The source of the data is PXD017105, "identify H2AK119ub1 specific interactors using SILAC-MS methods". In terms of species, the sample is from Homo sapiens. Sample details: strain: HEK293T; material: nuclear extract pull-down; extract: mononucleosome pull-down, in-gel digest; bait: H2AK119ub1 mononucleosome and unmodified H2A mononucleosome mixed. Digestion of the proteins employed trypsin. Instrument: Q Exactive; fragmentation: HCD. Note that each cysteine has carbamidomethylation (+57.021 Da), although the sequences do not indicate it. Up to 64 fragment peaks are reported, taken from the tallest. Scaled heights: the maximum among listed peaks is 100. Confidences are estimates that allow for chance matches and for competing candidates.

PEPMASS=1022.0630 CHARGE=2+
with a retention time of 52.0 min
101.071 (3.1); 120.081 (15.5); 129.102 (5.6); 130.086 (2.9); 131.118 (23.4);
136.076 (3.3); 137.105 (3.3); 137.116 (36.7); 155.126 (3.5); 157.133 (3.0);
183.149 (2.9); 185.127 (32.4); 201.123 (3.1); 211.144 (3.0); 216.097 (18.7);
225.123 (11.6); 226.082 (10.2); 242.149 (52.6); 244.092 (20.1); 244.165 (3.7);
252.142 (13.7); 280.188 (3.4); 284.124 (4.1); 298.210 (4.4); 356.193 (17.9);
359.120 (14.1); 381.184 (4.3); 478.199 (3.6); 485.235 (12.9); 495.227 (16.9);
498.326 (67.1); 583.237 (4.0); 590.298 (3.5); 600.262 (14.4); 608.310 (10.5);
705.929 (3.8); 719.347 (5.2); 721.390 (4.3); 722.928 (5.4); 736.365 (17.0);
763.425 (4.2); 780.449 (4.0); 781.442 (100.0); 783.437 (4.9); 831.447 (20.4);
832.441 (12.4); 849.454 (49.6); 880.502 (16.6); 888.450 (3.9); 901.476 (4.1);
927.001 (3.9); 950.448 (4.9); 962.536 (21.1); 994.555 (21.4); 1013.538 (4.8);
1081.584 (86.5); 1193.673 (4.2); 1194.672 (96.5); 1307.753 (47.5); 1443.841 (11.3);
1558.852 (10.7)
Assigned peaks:
185.127  y1 +R[+10.0083]
298.210  y2 +I
498.326  y4 +SL
781.442  y7 +PAD
994.555  y9 +NV
1081.584  y10 +S
1194.672  y11 +I
1307.753  y12 +I
242.149  b2 +LQ
356.193  b3 +N
485.235  b4 +E
600.262  b5 +D
736.365  b6 +K[+8.0142]
849.454  b7 +I
962.536  b8 +I
763.425  y7-18
225.123  b2-17
583.237  b5-17
719.347  b6-17
831.447  b7-18
201.123  internal IS
216.097  internal NE-28
226.082  internal NE-18
244.092  internal NE
252.142  internal DK[+8.0142]
284.124  internal PAD
359.120  internal NED
381.184  internal EDK[+8.0142]
495.227  internal NEDK[+8.0142]
101.071  imm. Q
Rank 1: LQNEDK[+8.0142]IISNVPADSLIR[+10.0083]
Match probability: 0.99
Modified residues: a heavy SILAC label on K6 and a heavy SILAC label on R18
Molecular formula: C75[13C]12H149N19[15N]6O30
Monoisotopic mass: 2042.1127 Da
Precursor error: -0.6 ppm
Matched intensity: 78%
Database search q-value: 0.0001
Organism: Homo sapiens